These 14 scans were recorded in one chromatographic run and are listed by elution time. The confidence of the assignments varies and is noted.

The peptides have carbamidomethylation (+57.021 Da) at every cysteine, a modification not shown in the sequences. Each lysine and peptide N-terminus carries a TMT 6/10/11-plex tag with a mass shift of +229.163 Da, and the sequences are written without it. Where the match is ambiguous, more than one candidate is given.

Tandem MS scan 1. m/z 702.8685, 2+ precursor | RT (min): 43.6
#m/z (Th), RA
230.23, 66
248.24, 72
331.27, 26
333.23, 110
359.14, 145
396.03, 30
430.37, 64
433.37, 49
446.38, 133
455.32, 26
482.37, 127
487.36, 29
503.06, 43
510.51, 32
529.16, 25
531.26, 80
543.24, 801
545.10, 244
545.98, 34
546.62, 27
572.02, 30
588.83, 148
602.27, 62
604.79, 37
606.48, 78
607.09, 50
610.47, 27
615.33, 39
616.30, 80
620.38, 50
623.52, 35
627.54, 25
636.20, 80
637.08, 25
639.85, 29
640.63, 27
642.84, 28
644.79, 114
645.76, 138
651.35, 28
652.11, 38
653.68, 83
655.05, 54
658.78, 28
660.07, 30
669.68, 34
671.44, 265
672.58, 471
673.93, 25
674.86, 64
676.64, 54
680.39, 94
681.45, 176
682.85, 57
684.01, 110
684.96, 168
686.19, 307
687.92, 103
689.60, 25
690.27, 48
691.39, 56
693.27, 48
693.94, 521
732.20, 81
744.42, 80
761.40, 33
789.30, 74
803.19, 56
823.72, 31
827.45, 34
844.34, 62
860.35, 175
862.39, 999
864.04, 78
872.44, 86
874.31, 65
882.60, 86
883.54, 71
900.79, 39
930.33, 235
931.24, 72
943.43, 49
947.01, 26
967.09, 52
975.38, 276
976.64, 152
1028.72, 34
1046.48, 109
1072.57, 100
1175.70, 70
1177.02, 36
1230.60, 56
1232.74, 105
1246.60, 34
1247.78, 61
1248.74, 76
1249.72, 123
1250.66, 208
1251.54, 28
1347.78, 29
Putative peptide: EATAAAQAEASR
P(correct): 99%
Mass error: +1.2 ppm
Fragment assignments:
693.94 precursor-H2O^2
975.38 y10
359.14 b1
333.23 y3
1046.48 y11
1072.57 b9
872.44 b7
732.20 y7
531.26 b3
744.42 b6
874.31 y9
430.37 b2
602.27 b4
1230.60 b11
943.43 b8

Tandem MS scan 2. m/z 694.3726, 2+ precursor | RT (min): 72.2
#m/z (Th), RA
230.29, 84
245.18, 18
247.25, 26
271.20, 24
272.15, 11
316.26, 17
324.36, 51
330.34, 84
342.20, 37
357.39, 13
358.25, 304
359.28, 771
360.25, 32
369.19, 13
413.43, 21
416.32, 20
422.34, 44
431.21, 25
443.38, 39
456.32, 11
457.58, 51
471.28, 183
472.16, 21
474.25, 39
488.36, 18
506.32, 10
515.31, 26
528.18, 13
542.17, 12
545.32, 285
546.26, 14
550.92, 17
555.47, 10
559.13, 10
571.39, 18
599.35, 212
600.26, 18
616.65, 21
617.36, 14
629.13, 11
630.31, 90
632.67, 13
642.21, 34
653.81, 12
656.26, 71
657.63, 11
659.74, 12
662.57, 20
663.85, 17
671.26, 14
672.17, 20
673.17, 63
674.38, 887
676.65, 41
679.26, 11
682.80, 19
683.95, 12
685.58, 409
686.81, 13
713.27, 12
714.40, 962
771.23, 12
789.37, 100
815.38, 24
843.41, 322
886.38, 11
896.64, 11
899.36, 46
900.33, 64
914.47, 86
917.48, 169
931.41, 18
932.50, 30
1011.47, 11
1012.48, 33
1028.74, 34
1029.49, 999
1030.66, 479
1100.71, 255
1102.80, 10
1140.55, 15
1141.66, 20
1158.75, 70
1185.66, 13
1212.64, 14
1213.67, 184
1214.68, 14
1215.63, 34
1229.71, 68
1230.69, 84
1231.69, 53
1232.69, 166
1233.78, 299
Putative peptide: QIQDQ[Deamidated]ADALR
P(correct): 99%
Mass error: +0.0 ppm
Fragment assignments:
1029.49 b7
714.40 b4
674.38 y6
359.28 y3
685.58 precursor-H2O^2
843.41 b5
358.25 b1
545.32 y5
1100.71 b8
599.35 b3
1213.67 b9
471.28 b2
917.48 y8
789.37 y7
914.47 b6
330.34 a1
656.26 y6-H2O
900.33 y8-NH3
899.36 y8-H2O
474.25 y4
443.38 a2
342.20 y3-NH3
360.25 y3 M+1
271.20 y2-NH3
815.38 a5
472.16 b2 M+1
600.26 b3 M+1
546.26 y5 M+1
1214.68 b9 M+1

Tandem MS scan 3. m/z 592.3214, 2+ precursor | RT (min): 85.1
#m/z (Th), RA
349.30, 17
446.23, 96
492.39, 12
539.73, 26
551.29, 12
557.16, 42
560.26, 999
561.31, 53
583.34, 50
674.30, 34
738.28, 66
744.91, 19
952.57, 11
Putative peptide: FM[Oxidation]VDTIGR
P(correct): 85%
Mass error: +1.1 ppm
Fragment assignments:
446.23 y4
738.28 b4
583.34 precursor-H2O^2
349.30 a1
952.57 b6

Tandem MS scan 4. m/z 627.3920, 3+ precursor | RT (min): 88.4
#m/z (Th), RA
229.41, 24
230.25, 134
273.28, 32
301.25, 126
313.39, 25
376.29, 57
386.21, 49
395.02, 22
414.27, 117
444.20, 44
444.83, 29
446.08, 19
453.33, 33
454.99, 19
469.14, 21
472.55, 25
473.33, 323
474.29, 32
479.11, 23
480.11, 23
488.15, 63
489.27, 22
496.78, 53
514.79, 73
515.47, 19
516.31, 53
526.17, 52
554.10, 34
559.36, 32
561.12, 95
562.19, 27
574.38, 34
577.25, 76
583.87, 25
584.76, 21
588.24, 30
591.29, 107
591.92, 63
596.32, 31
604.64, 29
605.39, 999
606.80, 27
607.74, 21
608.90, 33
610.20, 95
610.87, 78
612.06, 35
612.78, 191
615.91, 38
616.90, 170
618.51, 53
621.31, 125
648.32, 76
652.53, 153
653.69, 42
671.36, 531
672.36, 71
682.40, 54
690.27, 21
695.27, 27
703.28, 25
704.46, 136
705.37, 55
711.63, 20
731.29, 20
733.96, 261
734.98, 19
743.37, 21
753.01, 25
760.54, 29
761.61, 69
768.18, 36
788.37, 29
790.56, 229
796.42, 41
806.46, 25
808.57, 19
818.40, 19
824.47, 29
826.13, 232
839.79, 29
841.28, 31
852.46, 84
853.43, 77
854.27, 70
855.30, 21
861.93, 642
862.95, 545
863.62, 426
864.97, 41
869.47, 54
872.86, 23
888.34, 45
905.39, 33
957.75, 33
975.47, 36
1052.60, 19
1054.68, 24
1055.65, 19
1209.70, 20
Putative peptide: AIYAGFKPTPK
P(correct): 99%
Mass error: +0.1 ppm
Fragment assignments:
605.39 b7^2
671.36 y4
473.33 y2
733.96 y9^2
790.56 y10^2
616.90 y7^2
652.53 y8^2
704.46 b9^2
301.25 b1
621.31 precursor-H2O^3
414.27 b2
852.46 b6
577.25 b3
648.32 b4
672.36 y4 M+1
376.29 y1
574.38 y3
474.29 y2 M+1
273.28 a1
559.36 b3-H2O
1209.70 b7

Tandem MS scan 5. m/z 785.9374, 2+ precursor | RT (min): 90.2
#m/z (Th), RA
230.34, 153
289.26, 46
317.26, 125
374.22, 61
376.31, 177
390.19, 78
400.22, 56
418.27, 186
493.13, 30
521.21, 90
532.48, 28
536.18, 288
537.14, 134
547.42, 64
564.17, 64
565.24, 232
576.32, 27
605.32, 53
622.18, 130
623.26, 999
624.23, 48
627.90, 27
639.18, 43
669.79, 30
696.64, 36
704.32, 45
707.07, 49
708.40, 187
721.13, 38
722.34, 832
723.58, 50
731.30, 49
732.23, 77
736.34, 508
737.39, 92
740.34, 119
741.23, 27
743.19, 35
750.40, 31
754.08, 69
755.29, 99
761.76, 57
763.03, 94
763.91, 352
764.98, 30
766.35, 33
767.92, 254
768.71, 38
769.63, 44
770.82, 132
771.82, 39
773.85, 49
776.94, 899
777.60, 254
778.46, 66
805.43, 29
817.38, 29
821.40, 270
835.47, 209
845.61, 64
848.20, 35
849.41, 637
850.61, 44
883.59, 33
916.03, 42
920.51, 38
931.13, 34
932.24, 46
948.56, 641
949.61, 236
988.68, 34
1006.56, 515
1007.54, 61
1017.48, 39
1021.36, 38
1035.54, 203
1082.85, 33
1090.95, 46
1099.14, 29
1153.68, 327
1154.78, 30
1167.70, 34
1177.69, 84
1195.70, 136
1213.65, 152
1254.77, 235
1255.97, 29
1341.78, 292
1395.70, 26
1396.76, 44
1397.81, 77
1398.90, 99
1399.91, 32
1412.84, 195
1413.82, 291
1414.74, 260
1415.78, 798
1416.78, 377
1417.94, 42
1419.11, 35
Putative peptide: STFGNIVSCK
P(correct): 99%
Mass error: +0.8 ppm
Fragment assignments:
623.26 y3
776.94 precursor-H2O^2
722.34 y4
948.56 b7
849.41 b6
1006.56 y7
736.34 b5
1153.68 y8
536.18 y2
821.40 a6
1254.77 y9
565.24 b3
835.47 y5
1035.54 b8
708.40 a5
418.27 b2
376.31 y1
1195.70 b9
537.14 y2 M+1
622.18 b4
317.26 b1
737.39 b5 M+1
1177.69 b9-H2O
390.19 a2
547.42 b3-H2O
400.22 b2-H2O
624.23 y3 M+1
289.26 a1
704.32 y4-H2O
850.61 b6 M+1
1017.48 b8-H2O
920.51 a7
1154.78 y8 M+1
817.38 y5-H2O

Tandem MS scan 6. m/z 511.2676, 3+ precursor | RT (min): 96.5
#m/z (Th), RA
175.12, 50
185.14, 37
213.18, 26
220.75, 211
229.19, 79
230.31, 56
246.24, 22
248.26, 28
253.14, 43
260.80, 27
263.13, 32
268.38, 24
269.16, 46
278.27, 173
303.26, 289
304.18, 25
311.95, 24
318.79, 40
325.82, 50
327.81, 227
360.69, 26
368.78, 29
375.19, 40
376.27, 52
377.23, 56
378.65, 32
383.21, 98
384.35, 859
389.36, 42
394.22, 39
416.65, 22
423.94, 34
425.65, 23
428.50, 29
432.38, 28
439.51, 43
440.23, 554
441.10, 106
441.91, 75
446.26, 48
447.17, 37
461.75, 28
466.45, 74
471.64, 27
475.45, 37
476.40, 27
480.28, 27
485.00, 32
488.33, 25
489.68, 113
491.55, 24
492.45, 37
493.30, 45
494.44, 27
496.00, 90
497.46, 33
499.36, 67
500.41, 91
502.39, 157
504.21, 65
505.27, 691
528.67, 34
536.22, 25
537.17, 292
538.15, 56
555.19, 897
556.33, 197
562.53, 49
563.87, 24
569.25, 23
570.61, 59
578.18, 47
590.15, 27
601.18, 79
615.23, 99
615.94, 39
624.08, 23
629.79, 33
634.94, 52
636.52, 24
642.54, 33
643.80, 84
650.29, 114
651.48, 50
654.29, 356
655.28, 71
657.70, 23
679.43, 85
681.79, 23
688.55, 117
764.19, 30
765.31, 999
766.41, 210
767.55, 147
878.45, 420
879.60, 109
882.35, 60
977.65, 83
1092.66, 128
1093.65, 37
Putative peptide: FCLDLVDHGAR
P(correct): 99%
Mass error: -0.4 ppm
Fragment assignments:
765.31 b4
555.19 y5
384.35 y7^2
505.27 precursor-H2O^3
440.23 y4
878.45 b5
654.29 y6
537.17 b2
303.26 y3
327.81 y6^2
220.75 y4^2
766.41 b4 M+1
556.33 y5 M+1
278.27 y5^2
1092.66 b7
650.29 b3
879.60 b5 M+1
441.10 y4 M+1
615.23 b8^2
383.21 b4^2
679.43 b10^2
643.80 b9^2
977.65 b6
655.28 y6 M+1
882.35 y8
377.23 b1
538.15 b2 M+1
175.12 y1
651.48 b3 M+1
1093.65 b7 M+1

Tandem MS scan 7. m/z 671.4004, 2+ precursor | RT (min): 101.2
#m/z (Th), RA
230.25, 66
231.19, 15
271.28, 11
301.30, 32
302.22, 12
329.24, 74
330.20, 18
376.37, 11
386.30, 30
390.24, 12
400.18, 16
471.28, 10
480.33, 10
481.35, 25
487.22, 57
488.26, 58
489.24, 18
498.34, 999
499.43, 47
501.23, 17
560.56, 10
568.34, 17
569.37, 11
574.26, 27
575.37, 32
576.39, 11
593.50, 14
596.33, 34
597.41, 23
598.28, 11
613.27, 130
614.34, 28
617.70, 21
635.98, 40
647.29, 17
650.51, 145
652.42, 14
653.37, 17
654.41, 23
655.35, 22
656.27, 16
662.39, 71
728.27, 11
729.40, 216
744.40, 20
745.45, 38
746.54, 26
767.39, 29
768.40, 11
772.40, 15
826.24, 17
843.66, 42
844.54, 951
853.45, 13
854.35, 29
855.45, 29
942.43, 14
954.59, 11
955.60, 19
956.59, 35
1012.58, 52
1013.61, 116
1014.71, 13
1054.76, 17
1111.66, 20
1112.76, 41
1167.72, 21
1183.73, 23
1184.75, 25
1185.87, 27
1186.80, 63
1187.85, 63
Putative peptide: VATLDDPIIR
P(correct): 99%
Mass error: -0.3 ppm
Fragment assignments:
498.34 y4
844.54 b6
729.40 b5
613.27 y5
1013.61 y9
329.24 b1
662.39 precursor-H2O^2
499.43 y4 M+1
301.30 a1
481.35 y4-NH3
1167.72 b9
1014.71 y9 M+1

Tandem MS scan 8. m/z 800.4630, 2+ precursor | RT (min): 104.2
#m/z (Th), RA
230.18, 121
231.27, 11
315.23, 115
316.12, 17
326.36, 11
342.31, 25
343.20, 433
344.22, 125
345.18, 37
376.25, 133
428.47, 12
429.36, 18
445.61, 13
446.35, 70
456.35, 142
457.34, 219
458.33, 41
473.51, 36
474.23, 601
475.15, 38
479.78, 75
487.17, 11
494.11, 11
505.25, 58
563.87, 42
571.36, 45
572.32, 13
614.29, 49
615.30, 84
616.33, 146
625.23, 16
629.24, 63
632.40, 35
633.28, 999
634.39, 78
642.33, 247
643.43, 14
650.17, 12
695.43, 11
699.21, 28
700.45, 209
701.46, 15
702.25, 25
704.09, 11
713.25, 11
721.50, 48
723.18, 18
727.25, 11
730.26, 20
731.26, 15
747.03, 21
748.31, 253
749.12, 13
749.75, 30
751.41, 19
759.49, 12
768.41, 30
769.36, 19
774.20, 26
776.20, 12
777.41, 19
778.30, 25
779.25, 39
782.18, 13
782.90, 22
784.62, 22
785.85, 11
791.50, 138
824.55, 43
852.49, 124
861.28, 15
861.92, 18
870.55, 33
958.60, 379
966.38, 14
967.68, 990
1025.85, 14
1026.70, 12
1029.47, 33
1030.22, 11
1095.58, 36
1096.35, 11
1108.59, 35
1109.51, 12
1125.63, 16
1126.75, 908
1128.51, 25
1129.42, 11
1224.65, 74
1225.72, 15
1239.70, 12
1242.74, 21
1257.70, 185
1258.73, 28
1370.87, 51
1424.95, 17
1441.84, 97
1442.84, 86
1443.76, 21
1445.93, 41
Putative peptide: LMPAPLN[Deamidated]QEK
P(correct): 98%
Mass error: +0.4 ppm
Fragment assignments:
633.28 y3
967.68 b7
1126.75 y8
474.23 b2
343.20 b1
958.60 y6
748.31 y4
642.33 b4
1257.70 y9
616.33 y3-NH3
456.35 b2-H2O
791.50 precursor-H2O^2
376.25 y1
852.49 b6
315.23 a1
615.30 y3-H2O
634.39 y3 M+1
479.78 y6^2
1224.65 b9
446.35 a2
629.24 y9^2
505.25 y2
614.29 a4
721.50 b5-H2O
571.36 b3
824.55 a6
563.87 y8^2
475.15 b2 M+1
1095.58 b8
1108.59 y8-H2O
1029.47 y7
1258.73 y9 M+1
1225.72 b9 M+1
643.43 b4 M+1
572.32 b3 M+1
749.12 y4 M+1
1109.51 y8-H2O M+1

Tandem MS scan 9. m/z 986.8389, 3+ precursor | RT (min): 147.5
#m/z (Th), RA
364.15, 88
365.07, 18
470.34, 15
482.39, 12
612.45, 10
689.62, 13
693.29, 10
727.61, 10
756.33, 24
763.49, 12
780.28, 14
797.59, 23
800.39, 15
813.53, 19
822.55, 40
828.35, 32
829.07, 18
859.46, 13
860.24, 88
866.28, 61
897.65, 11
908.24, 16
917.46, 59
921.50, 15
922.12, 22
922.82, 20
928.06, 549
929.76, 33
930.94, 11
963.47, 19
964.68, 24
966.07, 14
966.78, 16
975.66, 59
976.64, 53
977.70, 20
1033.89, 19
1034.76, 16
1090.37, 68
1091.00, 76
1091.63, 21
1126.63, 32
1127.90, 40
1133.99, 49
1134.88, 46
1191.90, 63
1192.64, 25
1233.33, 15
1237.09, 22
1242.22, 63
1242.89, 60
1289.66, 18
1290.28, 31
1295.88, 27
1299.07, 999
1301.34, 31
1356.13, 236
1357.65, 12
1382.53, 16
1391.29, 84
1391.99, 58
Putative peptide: TLPAMGYYPEQIKDLSDTINAC
P(correct): 90%
Mass error: +1.0 ppm
Fragment assignments:
860.24 y13-NH3^2
364.15 y3
1090.37 b15^2
1126.63 b8
797.59 b12^2
365.07 y3 M+1

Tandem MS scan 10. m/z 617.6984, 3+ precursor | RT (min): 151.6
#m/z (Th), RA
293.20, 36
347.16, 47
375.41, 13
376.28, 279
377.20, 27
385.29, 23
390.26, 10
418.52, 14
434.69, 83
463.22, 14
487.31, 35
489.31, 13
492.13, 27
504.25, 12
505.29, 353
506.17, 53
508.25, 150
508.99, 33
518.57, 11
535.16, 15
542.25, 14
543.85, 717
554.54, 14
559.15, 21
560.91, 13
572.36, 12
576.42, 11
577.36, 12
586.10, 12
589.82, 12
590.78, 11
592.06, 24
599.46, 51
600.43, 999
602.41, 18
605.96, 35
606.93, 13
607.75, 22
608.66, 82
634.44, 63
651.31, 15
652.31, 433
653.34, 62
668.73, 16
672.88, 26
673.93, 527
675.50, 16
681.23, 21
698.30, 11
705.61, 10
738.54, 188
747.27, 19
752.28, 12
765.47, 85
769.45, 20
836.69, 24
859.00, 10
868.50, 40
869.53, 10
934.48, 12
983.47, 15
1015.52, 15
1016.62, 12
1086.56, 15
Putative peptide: AVSPNAVFALFEK
P(correct): 99%
Mass error: +1.4 ppm
Fragment assignments:
600.43 b10^2
543.85 b9^2
673.93 b11^2
652.31 y3
505.29 y2
376.28 y1
738.54 b12^2
508.25 b8^2
765.47 y4
434.69 b7^2
653.34 y3 M+1
506.17 y2 M+1
868.50 b7
377.20 y1 M+1
385.29 b6^2
869.53 b7 M+1

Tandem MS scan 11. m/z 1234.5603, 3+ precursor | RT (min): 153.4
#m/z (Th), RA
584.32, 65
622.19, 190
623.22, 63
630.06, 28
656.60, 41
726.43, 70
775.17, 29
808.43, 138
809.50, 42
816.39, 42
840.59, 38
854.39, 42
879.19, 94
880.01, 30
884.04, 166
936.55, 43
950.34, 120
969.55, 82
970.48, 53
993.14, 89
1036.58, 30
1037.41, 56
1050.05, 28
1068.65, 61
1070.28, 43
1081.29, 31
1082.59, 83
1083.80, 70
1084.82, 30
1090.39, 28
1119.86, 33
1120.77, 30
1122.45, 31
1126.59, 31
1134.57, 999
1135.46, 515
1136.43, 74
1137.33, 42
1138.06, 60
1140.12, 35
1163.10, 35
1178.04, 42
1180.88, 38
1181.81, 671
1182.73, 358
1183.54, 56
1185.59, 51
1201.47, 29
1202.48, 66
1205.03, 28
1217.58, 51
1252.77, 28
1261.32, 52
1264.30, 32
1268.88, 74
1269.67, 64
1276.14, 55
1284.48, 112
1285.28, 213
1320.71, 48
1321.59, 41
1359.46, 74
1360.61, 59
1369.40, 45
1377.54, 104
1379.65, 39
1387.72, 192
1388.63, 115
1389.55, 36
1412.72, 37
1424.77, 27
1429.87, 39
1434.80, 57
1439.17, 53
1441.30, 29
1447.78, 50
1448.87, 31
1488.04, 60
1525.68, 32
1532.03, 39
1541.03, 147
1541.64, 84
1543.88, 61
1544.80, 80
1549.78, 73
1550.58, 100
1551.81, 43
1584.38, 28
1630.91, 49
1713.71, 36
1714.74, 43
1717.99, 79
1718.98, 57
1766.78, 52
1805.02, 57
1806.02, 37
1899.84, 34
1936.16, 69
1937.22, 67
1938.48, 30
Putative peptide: IQLAAQDLVSCDSSSMGCN[Deamidated]GGWPSAAWSTMQR
P(correct): 98%
Mass error: +0.3 ppm
Fragment assignments:
1134.57 y10
1181.81 b9
1135.46 y10 M+1
1182.73 b9 M+1
622.19 y5
884.04 y16^2
1541.03 b27^2
808.43 y6
950.34 y8
1284.48 b22^2
1377.54 y12
1550.58 y29-H2O^2
879.19 y7
993.14 y18^2
1082.59 b8
969.55 b7
1717.99 b14
1268.88 b10
1549.78 y14
726.43 b5
584.32 b3
623.22 y5 M+1
1543.88 b12
1718.98 b14 M+1
1805.02 b15
1037.41 y9
970.48 b7 M+1
1766.78 y16
1217.58 y22^2
1630.91 b13
1320.71 y11
809.50 y6 M+1
854.39 b6
1321.59 y11 M+1
1806.02 b15 M+1
880.01 y7 M+1
1036.58 y19^2
1424.77 y26^2

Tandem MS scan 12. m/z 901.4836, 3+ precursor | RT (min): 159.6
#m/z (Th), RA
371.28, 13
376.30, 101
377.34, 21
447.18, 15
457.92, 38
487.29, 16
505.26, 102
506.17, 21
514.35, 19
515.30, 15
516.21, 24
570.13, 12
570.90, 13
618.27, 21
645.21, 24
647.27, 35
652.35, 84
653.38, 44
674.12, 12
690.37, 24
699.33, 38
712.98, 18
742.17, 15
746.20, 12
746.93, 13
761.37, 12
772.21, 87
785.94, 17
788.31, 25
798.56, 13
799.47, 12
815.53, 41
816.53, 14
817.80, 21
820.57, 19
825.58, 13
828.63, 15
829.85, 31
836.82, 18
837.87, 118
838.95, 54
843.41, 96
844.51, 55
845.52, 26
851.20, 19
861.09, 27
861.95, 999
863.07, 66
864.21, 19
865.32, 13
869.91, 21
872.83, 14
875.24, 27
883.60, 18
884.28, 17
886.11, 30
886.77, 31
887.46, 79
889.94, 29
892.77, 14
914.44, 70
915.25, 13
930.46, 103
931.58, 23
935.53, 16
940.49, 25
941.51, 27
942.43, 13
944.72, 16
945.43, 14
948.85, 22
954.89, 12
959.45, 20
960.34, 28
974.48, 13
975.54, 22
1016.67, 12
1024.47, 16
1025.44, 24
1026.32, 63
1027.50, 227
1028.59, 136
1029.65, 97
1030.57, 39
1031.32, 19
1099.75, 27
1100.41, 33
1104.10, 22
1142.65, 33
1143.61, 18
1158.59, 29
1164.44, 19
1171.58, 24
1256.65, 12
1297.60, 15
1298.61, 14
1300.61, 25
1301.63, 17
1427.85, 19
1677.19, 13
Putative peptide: GLDQSIALPQ[Deamidated]GSYIVDYFEK
P(correct): 80%
Could also be: GLDQ[Deamidated]SIALPQGSYIVDYFEK, probability 5%
Fragment assignments, assuming the first:
1027.50 b8
1028.59 b8 M+1
930.46 y5
505.26 y2
376.30 y1
843.41 b6
772.21 b13-H2O^2
652.35 y3
914.44 b7
844.51 b6 M+1
699.33 b12^2
1142.65 y7
1099.75 b18^2
690.37 b12-H2O^2
931.58 y5 M+1
506.17 y2 M+1
377.34 y1 M+1
618.27 b10-H2O^2
1143.61 y7 M+1
915.25 b7 M+1

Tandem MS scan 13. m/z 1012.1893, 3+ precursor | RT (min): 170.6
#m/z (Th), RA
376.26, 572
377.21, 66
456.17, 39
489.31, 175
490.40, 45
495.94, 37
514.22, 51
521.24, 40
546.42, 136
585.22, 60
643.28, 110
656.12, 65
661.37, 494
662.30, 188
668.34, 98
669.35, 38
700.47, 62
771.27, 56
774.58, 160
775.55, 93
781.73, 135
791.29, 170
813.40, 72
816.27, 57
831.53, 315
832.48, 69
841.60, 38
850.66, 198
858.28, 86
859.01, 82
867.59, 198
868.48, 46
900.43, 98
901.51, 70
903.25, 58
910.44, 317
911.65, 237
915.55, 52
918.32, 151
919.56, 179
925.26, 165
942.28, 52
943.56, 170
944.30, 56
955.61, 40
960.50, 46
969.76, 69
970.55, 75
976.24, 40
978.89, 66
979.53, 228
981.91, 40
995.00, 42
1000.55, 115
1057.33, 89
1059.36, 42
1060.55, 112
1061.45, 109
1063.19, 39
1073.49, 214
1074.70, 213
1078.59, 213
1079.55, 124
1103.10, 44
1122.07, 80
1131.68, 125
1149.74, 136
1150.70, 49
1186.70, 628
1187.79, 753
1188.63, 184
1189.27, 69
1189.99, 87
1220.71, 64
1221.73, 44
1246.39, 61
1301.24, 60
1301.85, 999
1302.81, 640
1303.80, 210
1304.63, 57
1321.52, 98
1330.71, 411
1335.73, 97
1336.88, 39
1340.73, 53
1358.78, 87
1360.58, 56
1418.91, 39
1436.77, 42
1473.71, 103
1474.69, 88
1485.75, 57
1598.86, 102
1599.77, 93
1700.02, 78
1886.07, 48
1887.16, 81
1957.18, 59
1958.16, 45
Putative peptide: GYAFLEYLDPSLTDAACSGLN[Deamidated]GIK
P(correct): 99%
Mass error: +1.6 ppm
Fragment assignments:
1301.85 b9
1187.79 b20^2
1302.81 b9 M+1
1186.70 b8
376.26 y1
661.37 y4
910.44 b6
831.53 y6
1073.49 b7
1078.59 y8
867.59 y15^2
850.66 b13^2
662.30 y4 M+1
489.31 y2
943.56 b15^2
925.26 y16^2
774.58 y5
546.42 y3
1149.74 y9
1079.55 y8 M+1
1060.55 y8-H2O
1598.86 b12
668.34 b4
1335.73 y11
1599.77 b12 M+1
1122.07 b19-H2O^2
1700.02 b13
832.48 y6 M+1
377.21 y1 M+1
1220.71 y10
1485.75 b11
1150.70 y9 M+1
1886.07 b15
490.40 y2 M+1
1221.73 y10 M+1
1436.77 y12
521.24 b3
1336.88 y11 M+1
1063.19 y18^2
669.35 b4 M+1
841.60 b13-H2O^2

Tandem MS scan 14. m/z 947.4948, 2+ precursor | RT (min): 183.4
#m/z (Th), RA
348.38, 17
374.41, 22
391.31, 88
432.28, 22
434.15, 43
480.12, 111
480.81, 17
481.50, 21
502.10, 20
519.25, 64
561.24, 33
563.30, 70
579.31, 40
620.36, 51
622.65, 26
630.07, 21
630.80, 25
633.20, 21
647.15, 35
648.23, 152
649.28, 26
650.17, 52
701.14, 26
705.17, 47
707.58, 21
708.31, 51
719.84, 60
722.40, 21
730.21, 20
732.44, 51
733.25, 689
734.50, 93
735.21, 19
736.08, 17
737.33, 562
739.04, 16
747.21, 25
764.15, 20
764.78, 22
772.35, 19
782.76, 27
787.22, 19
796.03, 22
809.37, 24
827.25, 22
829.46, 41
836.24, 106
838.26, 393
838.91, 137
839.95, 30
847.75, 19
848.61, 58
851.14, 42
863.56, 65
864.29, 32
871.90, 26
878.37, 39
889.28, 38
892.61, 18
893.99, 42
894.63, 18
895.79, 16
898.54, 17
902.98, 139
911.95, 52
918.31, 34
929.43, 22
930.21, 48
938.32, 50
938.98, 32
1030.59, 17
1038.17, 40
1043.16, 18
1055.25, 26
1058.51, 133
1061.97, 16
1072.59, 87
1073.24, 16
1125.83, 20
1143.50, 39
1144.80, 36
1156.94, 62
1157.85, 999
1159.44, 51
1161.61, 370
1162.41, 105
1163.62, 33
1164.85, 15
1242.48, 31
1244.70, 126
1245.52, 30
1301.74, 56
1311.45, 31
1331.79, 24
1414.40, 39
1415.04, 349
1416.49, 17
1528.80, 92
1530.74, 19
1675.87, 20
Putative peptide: GFEGLPDLVSGLNFEA
P(correct): 99%
Mass error: +1.5 ppm
Fragment assignments:
1157.85 b9
733.25 b5
737.33 y7
1161.61 y11
1415.04 b12
1058.51 b8
1244.70 b10
480.12 y4
836.24 y8
1528.80 b13
563.30 b3
1301.74 b11
650.17 y6
620.36 b4
434.15 b2
1143.50 y11-H2O
1245.52 b10 M+1
1331.79 y13
633.20 y6-NH3
1675.87 b14

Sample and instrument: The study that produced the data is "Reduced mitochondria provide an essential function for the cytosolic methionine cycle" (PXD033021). Species: Paratrimastix pyriformis. The sample: material: cells; tmt channels: differential centrifugation subcellular fractions (LOPIT). Protease: trypsin. Instrument = Orbitrap Fusion; fragmentation = CID. Fragment masses are of low resolution, good to about 0.5 m/z.